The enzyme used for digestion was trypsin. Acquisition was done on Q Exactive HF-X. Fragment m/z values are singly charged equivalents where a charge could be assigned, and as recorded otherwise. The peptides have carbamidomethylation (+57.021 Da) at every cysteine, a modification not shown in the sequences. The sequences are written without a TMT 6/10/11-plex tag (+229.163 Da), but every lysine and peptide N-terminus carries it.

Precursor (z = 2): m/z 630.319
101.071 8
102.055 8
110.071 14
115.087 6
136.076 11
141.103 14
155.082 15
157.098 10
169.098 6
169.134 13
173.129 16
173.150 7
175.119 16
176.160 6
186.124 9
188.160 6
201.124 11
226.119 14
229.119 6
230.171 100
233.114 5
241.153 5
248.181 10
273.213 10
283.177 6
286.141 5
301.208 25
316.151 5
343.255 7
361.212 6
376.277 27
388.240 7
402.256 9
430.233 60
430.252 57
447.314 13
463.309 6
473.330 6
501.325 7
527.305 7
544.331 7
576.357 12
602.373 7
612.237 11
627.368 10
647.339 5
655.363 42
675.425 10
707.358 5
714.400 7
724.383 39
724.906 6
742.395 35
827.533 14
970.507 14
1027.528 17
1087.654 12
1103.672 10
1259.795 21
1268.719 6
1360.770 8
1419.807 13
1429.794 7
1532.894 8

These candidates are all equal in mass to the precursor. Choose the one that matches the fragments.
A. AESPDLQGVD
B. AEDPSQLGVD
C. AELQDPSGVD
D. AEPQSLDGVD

D. In terms of matched b and y ions, the counts are 5 for A, 5 for B, 5 for C and 8 for D.

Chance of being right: 0.99
Marked peaks: 233.114: y2; 301.208: b1; 430.252: b2; 527.305: b3; 655.363: b4; 742.395: b5; 970.507: b7; 1027.528: b8; 724.383: b5-H2O; 273.213: a1; 402.256: a2; 627.368: a4; 714.400: a5; 286.141: internal LDG; 316.151: internal SLD; 101.071: imm(Q); 102.055: imm(E); 230.171: tag ion